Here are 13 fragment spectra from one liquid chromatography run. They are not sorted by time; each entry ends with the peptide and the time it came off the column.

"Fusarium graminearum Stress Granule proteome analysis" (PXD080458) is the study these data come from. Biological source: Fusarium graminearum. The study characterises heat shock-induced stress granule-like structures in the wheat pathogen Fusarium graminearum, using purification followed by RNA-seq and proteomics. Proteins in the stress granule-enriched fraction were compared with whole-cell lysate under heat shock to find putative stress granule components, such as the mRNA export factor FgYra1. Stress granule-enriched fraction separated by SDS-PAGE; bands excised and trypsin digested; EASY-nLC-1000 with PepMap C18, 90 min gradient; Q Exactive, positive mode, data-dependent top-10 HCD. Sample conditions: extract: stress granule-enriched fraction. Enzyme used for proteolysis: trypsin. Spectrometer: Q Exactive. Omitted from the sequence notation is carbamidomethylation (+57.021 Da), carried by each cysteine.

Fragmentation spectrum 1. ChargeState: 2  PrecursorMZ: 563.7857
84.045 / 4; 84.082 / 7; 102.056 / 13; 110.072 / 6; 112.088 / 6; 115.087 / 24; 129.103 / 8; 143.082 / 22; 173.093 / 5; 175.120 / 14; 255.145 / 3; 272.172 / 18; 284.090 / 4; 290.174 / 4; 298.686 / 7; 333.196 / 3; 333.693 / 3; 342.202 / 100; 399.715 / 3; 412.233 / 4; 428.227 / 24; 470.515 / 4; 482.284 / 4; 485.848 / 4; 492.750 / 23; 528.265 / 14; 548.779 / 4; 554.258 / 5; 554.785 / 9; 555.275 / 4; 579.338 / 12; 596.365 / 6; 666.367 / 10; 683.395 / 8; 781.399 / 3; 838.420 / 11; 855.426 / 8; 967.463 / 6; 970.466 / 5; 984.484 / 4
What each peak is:
m/z 84.045: immonium E-18
m/z 102.056: immonium E
m/z 112.088: immonium R-17
m/z 115.087: a(2)
m/z 143.082: b(2)
m/z 175.120: y(1)
m/z 255.145: y(2)-17
m/z 272.172: y(2)
m/z 290.174: y(5)-17^2
m/z 298.686: y(5)^2
m/z 333.196: y(6)-18^2
m/z 333.693: y(6)-17^2
m/z 342.202: y(6)^2
m/z 399.715: y(7)^2
m/z 412.233: int(SPAR)
m/z 428.227: y(8)^2
m/z 482.284: y(4)-17
m/z 492.750: y(9)^2
m/z 528.265: y(10)^2
m/z 554.785: precursor-18^2
m/z 555.275: precursor-17^2
m/z 579.338: y(5)-17
m/z 596.365: y(5)
m/z 666.367: y(6)-17
m/z 683.395: y(6)
m/z 781.399: y(7)-17
m/z 838.420: y(8)-17
m/z 967.463: y(9)-17
m/z 984.484: y(9)
Peptide: AAEGDSPARPR
Confidence: 0.99
Eluted at 9.9 min

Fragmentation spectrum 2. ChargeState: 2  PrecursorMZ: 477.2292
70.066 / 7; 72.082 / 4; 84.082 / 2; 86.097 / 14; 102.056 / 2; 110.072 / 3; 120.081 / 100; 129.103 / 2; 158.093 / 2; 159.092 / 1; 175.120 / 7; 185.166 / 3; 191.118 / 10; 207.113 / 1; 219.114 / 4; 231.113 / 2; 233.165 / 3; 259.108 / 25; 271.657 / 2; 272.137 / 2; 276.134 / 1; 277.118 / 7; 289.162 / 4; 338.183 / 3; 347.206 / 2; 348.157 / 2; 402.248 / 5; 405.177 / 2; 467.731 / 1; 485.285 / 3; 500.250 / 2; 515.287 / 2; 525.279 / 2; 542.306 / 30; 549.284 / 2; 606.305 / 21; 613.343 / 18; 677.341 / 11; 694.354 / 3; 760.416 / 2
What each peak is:
m/z 86.097: immonium L/I
m/z 102.056: a(1)
m/z 120.081: immonium F
m/z 158.093: y(1)-17
m/z 175.120: y(1)
m/z 191.118: int(FA-28)
m/z 219.114: int(FA)
m/z 259.108: b(2)-18
m/z 272.137: y(2)-17
m/z 276.134: int(FAG)
m/z 277.118: b(2)
m/z 289.162: y(2)
m/z 348.157: b(3)
m/z 402.248: y(3)
m/z 405.177: b(4)
m/z 485.285: y(4)-64
m/z 542.306: y(5)-64
m/z 549.284: y(4)
m/z 606.305: y(5)
m/z 613.343: y(6)-64
m/z 677.341: y(6)
m/z 760.416: y(7)-64
Peptide: [+42.0106]-SFAGM[+15.9949]LNR
Confidence: 0.99
Eluted at 35.8 min

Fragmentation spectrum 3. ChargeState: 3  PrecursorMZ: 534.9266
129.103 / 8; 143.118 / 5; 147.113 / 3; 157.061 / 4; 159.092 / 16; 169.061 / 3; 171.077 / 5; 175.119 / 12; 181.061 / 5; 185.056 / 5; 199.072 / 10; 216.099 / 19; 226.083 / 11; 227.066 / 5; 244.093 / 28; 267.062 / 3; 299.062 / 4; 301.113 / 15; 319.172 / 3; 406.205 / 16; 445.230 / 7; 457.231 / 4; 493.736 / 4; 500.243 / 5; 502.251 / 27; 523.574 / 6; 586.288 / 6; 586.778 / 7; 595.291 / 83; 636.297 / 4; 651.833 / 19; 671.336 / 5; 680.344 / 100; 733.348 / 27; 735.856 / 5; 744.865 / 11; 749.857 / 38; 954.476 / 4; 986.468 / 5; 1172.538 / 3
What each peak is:
m/z 159.092: immonium W
m/z 175.119: y(1)
m/z 216.099: a(2)
m/z 226.083: b(2)-18
m/z 227.066: b(2)-17
m/z 244.093: b(2)
m/z 301.113: b(3)
m/z 319.172: y(3)
m/z 406.205: y(4)
m/z 445.230: y(8)^2
m/z 457.231: int(WNR)
m/z 493.736: y(9)-17^2
m/z 502.251: y(9)^2
m/z 586.288: y(10)-18^2
m/z 586.778: y(10)-17^2
m/z 595.291: y(10)^2
m/z 636.297: y(6)
m/z 651.833: y(11)^2
m/z 671.336: y(12)-18^2
m/z 680.344: y(12)^2
m/z 733.348: y(7)
m/z 735.856: y(13)-18^2
m/z 744.865: y(13)^2
m/z 986.468: y(9)-17
m/z 1172.538: y(10)-17
Peptide: NEGIWNRPTESGSR
Confidence: 0.99
Eluted at 25.0 min

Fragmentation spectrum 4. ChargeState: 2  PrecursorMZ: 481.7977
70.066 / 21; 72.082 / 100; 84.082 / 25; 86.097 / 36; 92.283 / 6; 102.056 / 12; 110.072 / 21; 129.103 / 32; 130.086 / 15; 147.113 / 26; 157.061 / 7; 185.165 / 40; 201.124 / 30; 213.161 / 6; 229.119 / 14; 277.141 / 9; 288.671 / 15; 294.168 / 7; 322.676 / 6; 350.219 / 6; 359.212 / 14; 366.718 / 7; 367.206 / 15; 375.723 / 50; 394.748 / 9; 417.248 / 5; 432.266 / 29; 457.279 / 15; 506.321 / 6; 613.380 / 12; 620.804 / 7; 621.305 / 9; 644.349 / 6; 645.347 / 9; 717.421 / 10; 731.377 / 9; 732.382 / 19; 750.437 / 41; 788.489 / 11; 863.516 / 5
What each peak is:
m/z 70.066: immonium P
m/z 72.082: immonium V
m/z 84.082: immonium K-17
m/z 86.097: immonium L/I
m/z 110.072: immonium H
m/z 129.103: y(1)-18
m/z 130.086: y(1)-17
m/z 147.113: y(1)
m/z 185.165: a(2)
m/z 213.161: b(2)
m/z 294.168: int(HR)
m/z 350.219: b(3)
m/z 359.212: b(6)^2
m/z 367.206: y(6)-17^2
m/z 375.723: y(6)^2
m/z 432.266: y(7)^2
m/z 457.279: y(4)
m/z 506.321: b(4)
m/z 613.380: y(5)
m/z 717.421: b(6)
m/z 750.437: y(6)
m/z 863.516: y(7)
Peptide: VLHRPNVK
Confidence: 0.99
Eluted at 11.9 min

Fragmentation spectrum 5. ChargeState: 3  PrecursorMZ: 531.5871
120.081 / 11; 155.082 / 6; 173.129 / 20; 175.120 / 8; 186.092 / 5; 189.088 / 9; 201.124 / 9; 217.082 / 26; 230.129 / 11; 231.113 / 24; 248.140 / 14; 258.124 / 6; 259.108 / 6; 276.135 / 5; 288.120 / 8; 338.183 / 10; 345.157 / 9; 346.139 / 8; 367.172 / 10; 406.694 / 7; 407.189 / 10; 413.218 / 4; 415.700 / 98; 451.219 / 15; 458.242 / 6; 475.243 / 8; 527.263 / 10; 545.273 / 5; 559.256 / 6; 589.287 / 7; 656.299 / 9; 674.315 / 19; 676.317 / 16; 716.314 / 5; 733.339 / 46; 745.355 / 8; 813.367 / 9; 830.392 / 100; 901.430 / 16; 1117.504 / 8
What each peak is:
m/z 120.081: immonium F
m/z 155.082: int(PG)
m/z 173.129: int(SL-28)
m/z 175.120: y(1)
m/z 189.088: int(SE-28)
m/z 201.124: int(SL)
m/z 217.082: int(SE)
m/z 248.140: a(2)
m/z 258.124: b(2)-18
m/z 259.108: b(2)-17
m/z 276.135: b(2)
m/z 288.120: int(SEA)
m/z 338.183: y(2)
m/z 345.157: b(3)-18
m/z 346.139: b(3)-17
m/z 367.172: y(6)^2
m/z 406.694: y(7)-18^2
m/z 407.189: y(7)-17^2
m/z 415.700: y(7)^2
m/z 451.219: y(8)^2
m/z 458.242: b(4)-18
m/z 475.243: y(3)
m/z 545.273: b(5)-18
m/z 559.256: y(10)^2
m/z 589.287: y(4)
m/z 674.315: b(6)-18
m/z 676.317: y(5)
m/z 716.314: y(6)-17
m/z 733.339: y(6)
m/z 745.355: b(7)-18
m/z 813.367: y(7)-17
m/z 830.392: y(7)
m/z 901.430: y(8)
m/z 1117.504: y(10)
Peptide: QFSLSEAPGSNHYR
Confidence: 0.99
Eluted at 31.0 min

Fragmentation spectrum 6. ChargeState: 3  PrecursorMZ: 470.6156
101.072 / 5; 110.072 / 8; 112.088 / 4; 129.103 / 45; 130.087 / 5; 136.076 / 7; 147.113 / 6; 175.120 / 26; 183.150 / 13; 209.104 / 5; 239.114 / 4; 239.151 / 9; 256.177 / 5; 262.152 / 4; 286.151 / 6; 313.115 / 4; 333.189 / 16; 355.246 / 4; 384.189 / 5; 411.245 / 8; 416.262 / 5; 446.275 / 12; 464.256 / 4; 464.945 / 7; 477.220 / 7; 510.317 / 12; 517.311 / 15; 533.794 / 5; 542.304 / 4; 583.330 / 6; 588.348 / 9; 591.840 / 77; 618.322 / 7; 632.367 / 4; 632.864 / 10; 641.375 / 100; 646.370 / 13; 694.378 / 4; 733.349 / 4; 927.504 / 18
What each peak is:
m/z 101.072: immonium Q
m/z 112.088: immonium R-17
m/z 175.120: y(1)
m/z 256.177: int(VR)
m/z 286.151: y(2)-17
m/z 355.246: int(VVR)
m/z 416.262: y(3)
m/z 464.256: y(8)^2
m/z 464.945: precursor-17^3
m/z 517.311: y(4)
m/z 533.794: y(9)-17^2
m/z 542.304: y(9)^2
m/z 583.330: y(10)-17^2
m/z 588.348: y(5)
m/z 591.840: y(10)^2
m/z 632.367: y(11)-18^2
m/z 632.864: y(11)-17^2
m/z 641.375: y(11)^2
m/z 927.504: y(8)
Peptide: KVVRPNQATIQR
Confidence: 0.99
Eluted at 14.3 min

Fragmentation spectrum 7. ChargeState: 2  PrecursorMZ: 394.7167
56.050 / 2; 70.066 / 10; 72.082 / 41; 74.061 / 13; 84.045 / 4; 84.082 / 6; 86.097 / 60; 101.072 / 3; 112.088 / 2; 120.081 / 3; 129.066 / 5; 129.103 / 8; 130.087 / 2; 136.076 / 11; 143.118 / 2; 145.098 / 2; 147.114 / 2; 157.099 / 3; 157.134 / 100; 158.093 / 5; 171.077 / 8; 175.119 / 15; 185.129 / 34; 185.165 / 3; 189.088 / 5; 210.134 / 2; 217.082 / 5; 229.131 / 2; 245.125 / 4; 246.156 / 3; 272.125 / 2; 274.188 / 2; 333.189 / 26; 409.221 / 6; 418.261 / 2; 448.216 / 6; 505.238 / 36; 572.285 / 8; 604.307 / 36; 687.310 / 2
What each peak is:
m/z 72.082: immonium V
m/z 86.097: immonium L/I
m/z 112.088: immonium R-17
m/z 129.103: int(VG-28)
m/z 157.099: int(VG)
m/z 157.134: a(2)
m/z 158.093: y(1)-17
m/z 175.119: y(1)
m/z 185.129: b(2)
m/z 245.125: y(2)-17
m/z 272.125: int(VGD)
m/z 333.189: y(3)
m/z 448.216: y(4)
m/z 505.238: y(5)
m/z 604.307: y(6)
Peptide: AIVGDASR
Confidence: 0.99
Eluted at 15.5 min

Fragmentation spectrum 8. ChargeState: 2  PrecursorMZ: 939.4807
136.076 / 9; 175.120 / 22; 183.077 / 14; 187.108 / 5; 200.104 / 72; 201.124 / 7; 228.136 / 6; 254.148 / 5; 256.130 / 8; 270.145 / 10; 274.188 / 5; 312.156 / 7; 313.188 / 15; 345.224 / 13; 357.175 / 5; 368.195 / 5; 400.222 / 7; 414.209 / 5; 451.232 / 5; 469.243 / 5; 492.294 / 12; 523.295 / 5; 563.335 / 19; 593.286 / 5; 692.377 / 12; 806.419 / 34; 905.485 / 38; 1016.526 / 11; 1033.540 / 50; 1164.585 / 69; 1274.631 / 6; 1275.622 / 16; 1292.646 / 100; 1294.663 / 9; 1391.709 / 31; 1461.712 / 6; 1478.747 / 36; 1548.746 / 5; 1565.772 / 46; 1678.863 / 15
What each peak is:
m/z 175.120: y(1)
m/z 183.077: b(2)-17
m/z 187.108: int(SV)
m/z 200.104: b(2)
m/z 201.124: int(LS)
m/z 228.136: int(VQ)
m/z 274.188: y(2)
m/z 313.188: b(3)
m/z 345.224: y(3)
m/z 400.222: b(4)
m/z 469.243: b(5)-18
m/z 492.294: y(4)
m/z 563.335: y(5)
m/z 692.377: y(6)
m/z 806.419: y(7)
m/z 905.485: y(8)
m/z 1016.526: y(9)-17
m/z 1033.540: y(9)
m/z 1164.585: y(10)
m/z 1274.631: y(11)-18
m/z 1275.622: y(11)-17
m/z 1292.646: y(11)
m/z 1391.709: y(12)
m/z 1461.712: y(13)-17
m/z 1478.747: y(13)
m/z 1548.746: y(14)-17
m/z 1565.772: y(14)
m/z 1678.863: y(15)
Peptide: AQLSSVQMQVNEAFAVR
Confidence: 0.99
Eluted at 49.7 min

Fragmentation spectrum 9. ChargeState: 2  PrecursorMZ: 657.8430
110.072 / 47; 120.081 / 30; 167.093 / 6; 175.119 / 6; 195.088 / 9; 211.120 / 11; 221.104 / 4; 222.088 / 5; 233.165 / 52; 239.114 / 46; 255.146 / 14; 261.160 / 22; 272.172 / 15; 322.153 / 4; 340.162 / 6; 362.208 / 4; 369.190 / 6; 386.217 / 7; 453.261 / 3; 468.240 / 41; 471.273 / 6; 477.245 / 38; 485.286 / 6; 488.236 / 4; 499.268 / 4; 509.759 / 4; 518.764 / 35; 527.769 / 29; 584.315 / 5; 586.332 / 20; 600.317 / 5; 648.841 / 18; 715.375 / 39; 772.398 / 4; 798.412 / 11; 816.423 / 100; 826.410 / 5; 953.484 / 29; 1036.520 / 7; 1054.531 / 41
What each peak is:
m/z 110.072: immonium H
m/z 120.081: immonium F
m/z 175.119: y(1)
m/z 211.120: int(TH-28)
m/z 221.104: int(TH-18)
m/z 233.165: a(2)
m/z 239.114: int(TH)
m/z 255.146: y(2)-17
m/z 261.160: b(2)
m/z 272.172: y(2)
m/z 322.153: int(THT-18)
m/z 340.162: int(THT)
m/z 362.208: b(3)
m/z 369.190: y(3)-17
m/z 386.217: y(3)
m/z 468.240: y(8)-18^2
m/z 471.273: a(4)
m/z 477.245: y(8)^2
m/z 485.286: y(4)
m/z 499.268: b(4)
m/z 518.764: y(9)-18^2
m/z 527.769: y(9)^2
m/z 584.315: y(10)^2
m/z 586.332: y(5)
m/z 600.317: b(5)
m/z 648.841: precursor-18^2
m/z 715.375: y(6)
m/z 798.412: y(7)-18
m/z 816.423: y(7)
m/z 953.484: y(8)
m/z 1036.520: y(9)-18
m/z 1054.531: y(9)
Peptide: FITHTETVNPR
Confidence: 0.99
Eluted at 21.9 min

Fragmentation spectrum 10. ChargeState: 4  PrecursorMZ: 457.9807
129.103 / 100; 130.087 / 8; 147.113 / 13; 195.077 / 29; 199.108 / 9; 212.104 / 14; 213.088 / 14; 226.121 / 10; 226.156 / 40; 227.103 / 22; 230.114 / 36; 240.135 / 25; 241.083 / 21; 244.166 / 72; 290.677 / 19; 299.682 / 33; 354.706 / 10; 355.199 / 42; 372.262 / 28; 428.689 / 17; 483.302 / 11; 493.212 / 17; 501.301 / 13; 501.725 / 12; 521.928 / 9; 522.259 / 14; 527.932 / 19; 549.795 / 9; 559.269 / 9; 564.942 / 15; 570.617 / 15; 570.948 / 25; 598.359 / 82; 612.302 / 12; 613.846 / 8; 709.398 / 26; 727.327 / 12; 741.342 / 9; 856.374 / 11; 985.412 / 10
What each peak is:
m/z 129.103: y(1)-18
m/z 130.087: y(1)-17
m/z 147.113: y(1)
m/z 199.108: int(PE-28)
m/z 212.104: b(2)-18
m/z 213.088: b(2)-17
m/z 226.121: int(QP)
m/z 226.156: y(2)-18
m/z 227.103: int(PE)
m/z 230.114: b(2)
m/z 244.166: y(2)
m/z 290.677: y(5)-18^2
m/z 299.682: y(5)^2
m/z 354.706: y(6)-18^2
m/z 355.199: y(6)-17^2
m/z 372.262: y(3)
m/z 501.301: y(4)
m/z 549.795: y(9)^2
m/z 598.359: y(5)
m/z 613.846: y(10)^2
Peptide: TQEEDKKEDQPEKPK
Confidence: 0.99
Eluted at 9.2 min

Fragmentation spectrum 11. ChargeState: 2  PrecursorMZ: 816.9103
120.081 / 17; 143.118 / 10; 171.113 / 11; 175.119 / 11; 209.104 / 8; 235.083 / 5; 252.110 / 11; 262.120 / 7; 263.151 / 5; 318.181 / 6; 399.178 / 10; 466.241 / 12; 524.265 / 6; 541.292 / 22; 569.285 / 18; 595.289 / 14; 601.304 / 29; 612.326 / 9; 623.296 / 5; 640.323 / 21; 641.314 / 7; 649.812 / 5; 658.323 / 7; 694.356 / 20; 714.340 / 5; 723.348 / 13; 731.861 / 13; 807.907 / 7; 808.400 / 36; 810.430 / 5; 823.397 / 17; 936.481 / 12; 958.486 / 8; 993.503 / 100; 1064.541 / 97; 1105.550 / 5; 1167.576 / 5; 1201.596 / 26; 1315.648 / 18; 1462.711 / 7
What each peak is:
m/z 120.081: immonium F
m/z 143.118: a(2)
m/z 171.113: b(2)
m/z 175.119: y(1)
m/z 209.104: int(HA)
m/z 252.110: int(NH)
m/z 262.120: int(FN)
m/z 318.181: b(3)
m/z 399.178: int(FNH)
m/z 466.241: y(3)
m/z 524.265: y(9)-17^2
m/z 541.292: a(5)
m/z 569.285: b(5)
m/z 595.289: y(4)
m/z 601.304: y(10)^2
m/z 612.326: a(6)
m/z 623.296: b(6)-17
m/z 640.323: b(6)
m/z 649.812: y(11)-17^2
m/z 658.323: y(11)^2
m/z 694.356: y(5)
m/z 723.348: y(12)-17^2
m/z 731.861: y(12)^2
m/z 807.907: precursor-18^2
m/z 808.400: precursor-17^2
m/z 810.430: b(8)
m/z 823.397: y(6)
m/z 936.481: y(7)
m/z 993.503: y(8)
m/z 1064.541: y(9)
m/z 1167.576: b(11)
m/z 1201.596: y(10)
m/z 1315.648: y(11)
m/z 1462.711: y(12)
Peptide: AVFNHAGLEVEQYR
Confidence: 0.99
Eluted at 35.7 min

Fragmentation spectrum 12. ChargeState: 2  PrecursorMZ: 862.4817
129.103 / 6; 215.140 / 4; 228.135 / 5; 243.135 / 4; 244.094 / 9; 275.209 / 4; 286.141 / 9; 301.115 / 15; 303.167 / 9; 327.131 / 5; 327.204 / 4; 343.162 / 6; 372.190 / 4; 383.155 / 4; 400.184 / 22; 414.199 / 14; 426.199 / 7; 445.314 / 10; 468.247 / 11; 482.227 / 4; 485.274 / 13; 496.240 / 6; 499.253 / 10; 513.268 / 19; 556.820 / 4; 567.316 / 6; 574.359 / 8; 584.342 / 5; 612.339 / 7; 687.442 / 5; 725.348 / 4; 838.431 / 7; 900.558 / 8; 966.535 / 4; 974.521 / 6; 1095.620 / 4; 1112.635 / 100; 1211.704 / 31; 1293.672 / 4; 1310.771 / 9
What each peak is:
m/z 129.103: y(1)-18
m/z 215.140: int(IE-28)
m/z 228.135: int(QV)
m/z 243.135: int(IE)
m/z 244.094: int(DQ)
m/z 275.209: y(2)
m/z 286.141: b(3)
m/z 301.115: int(GDQ)
m/z 327.131: int(PDN)
m/z 327.204: int(QVV)
m/z 343.162: int(DQV)
m/z 400.184: int(GDQV)
m/z 414.199: b(4)
m/z 426.199: int(VPDN)
m/z 445.314: y(4)
m/z 485.274: a(5)
m/z 496.240: b(5)-17
m/z 513.268: b(5)
m/z 556.820: y(10)^2
m/z 574.359: y(5)
m/z 584.342: a(6)
m/z 612.339: b(6)
m/z 687.442: y(6)
m/z 900.558: y(8)
m/z 1112.635: y(10)
m/z 1211.704: y(11)
m/z 1310.771: y(12)
Peptide: IGDQVVPDNVIEGLKK
Confidence: 0.99
Eluted at 43.6 min

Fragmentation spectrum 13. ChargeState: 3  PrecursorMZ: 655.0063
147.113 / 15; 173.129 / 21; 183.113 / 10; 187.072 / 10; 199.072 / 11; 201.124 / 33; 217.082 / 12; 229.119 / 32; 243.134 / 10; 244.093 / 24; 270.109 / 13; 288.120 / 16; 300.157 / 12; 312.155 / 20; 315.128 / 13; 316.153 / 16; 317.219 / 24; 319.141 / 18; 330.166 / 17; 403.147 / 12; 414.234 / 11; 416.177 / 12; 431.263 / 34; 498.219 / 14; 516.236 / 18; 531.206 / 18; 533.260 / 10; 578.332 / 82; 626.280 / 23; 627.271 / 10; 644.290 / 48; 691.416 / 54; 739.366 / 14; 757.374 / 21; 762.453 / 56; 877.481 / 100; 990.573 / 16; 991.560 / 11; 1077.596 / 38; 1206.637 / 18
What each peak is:
m/z 147.113: y(1)
m/z 187.072: int(AD)
m/z 199.072: int(DT-18)
m/z 201.124: a(2)
m/z 217.082: int(DT)
m/z 229.119: b(2)
m/z 243.134: int(IE)
m/z 244.093: int(DQ)
m/z 270.109: int(DTA-18)
m/z 288.120: int(DTA)
m/z 300.157: int(LDA)
m/z 312.155: b(3)-18
m/z 315.128: int(ADQ)
m/z 316.153: int(SLD)
m/z 317.219: y(3)
m/z 319.141: int(FNG)
m/z 330.166: b(3)
m/z 403.147: int(DTAD)
m/z 414.234: y(4)-17
m/z 416.177: int(TADQ)
m/z 431.263: y(4)
m/z 498.219: b(5)-18
m/z 516.236: b(5)
m/z 578.332: y(5)
m/z 626.280: b(6)-18
m/z 644.290: b(6)
m/z 691.416: y(6)
m/z 739.366: b(7)-18
m/z 757.374: b(7)
m/z 762.453: y(7)
m/z 877.481: y(8)
m/z 990.573: y(9)
m/z 1077.596: y(10)
m/z 1206.637: y(11)
Peptide: IDTADQIESLDALFNGIK
Confidence: 0.99
Eluted at 67.7 min